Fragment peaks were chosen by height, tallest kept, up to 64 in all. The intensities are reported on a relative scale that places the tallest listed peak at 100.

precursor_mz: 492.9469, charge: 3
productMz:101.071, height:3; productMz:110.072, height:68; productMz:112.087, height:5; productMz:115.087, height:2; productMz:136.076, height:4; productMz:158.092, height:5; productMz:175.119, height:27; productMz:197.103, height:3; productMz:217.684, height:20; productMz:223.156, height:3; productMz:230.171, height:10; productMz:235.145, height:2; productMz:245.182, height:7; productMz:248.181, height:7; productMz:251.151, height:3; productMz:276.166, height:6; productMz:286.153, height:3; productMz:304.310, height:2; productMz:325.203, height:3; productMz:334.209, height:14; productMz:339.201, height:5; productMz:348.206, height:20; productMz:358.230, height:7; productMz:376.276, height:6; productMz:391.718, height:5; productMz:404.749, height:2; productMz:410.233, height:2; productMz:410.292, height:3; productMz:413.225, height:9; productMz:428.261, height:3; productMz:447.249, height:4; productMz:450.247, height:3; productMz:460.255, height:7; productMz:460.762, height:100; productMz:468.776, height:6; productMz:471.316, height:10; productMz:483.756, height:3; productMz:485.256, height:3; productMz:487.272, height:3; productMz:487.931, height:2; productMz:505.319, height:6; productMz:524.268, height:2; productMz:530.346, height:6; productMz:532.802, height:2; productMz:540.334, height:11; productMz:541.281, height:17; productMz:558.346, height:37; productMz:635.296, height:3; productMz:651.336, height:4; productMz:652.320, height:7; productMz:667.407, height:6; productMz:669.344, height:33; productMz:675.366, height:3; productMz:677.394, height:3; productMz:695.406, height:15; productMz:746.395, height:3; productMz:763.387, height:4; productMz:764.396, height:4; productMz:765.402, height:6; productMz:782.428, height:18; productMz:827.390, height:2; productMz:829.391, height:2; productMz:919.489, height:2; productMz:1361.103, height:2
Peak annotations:
ion	m/z
y1 +R	175.119
y2 +T	276.166
y3 +H	413.225
y4 +Q	541.281
y5 +Q	669.344
y6 +L	782.428
y6++	391.718
y7 +H	919.489
b1 +[+229.1629]-Q	358.230
b2 +L	471.316
b3 +S	558.346
b4 +H	695.406
b4++	348.206
b5++ +L	404.749
b6++ +Q	468.776
b7++ +Q	532.802
y1-NH3	158.092
y5-H2O	651.336
y5-NH3	652.320
y6-NH3	765.402
b3-H2O	540.334
b4-H2O	677.394
b4-H2O++	339.201
a3	530.346
a4	667.407
parent-NH3+++	487.272
internal HL-CO	223.156
internal HL	251.151
immonium Q	101.071
immonium H	110.072
immonium R-NH3	112.087
cleaved tag	230.171
Top candidate: [+229.1629]-QLSHLQQHTR
Conf.: 99%
Formula: C60[13C]4H106N21[15N]O18
Precursor mass error: +1.9 ppm
Bonds covered: 9 of 9
Precursor neutral mass: 1475.819 Da

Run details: The sample comes from Rattus norvegicus. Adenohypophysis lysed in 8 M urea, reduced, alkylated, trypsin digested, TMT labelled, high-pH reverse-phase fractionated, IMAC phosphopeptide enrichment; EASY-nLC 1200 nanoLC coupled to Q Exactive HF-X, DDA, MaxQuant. Conditions of this sample: material: adenohypophysis; multiplexed conditions: negative control and GnRH (gonadorelin) treated. For digestion, trypsin was used. Spectra were acquired by HCD fragmentation.